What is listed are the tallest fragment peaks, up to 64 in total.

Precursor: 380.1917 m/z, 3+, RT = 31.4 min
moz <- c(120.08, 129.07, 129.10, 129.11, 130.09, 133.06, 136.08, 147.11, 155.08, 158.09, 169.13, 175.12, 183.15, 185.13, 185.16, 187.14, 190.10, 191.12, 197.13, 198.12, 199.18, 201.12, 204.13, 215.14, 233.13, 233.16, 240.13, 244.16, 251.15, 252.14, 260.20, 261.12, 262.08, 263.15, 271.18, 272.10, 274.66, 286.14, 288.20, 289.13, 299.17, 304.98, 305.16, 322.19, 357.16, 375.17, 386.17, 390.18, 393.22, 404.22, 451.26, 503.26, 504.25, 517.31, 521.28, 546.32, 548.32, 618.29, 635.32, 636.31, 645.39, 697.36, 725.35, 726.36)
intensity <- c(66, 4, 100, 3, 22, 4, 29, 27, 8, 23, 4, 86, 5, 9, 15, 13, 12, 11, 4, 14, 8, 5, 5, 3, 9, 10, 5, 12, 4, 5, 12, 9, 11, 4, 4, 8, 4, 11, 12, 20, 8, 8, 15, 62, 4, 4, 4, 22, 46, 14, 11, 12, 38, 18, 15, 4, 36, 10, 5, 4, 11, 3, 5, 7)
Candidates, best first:
1) KC[Carbamidomethyl]TLDQAFR	99%
PTMs: carbamidomethylation on C2
Explained intensity: 48%
Cleavages seen: 7 of 8
Protein match: THO complex subunit 1 (Thoc1, Q8R3N6)
Protein positions: 48-56
Stretches of unproven order: K1-C2
Peak assignments: 120.08: F immonium, 129.11: R immonium, 158.09: y1-NH3, 175.12: y1, 187.14: TL-CO internal, 197.13: TL-H2O internal, 215.14: TL internal, 252.14: b4++, 262.08: C[Carbamidomethyl]T internal, 272.10: b2-NH3, 289.13: b2, 305.16: y2-NH3, 322.19: y2, 357.16: C[Carbamidomethyl]TL-H2O internal, 375.17: C[Carbamidomethyl]TL internal, 390.18: b3, 393.22: y3, 503.26: b4, 504.25: y4-NH3, 521.28: y4, 618.29: b5, 636.31: y5

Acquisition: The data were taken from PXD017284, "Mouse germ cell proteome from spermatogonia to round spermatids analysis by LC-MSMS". The analysed material came from Mus musculus. Lysis in urea/thiourea/SDS buffer, DTT reduction, IAM alkylation, trypsin digestion; high-pH reversed-phase fractionation into five fractions; Ultimate 3000 nanoLC with Q Exactive HF data-dependent MS/MS. Sample details: material: male germ cells; fraction: fraction 3. Proteolysis: trypsin. The instrument in this experiment was Q Exactive HF; ions were fragmented by HCD.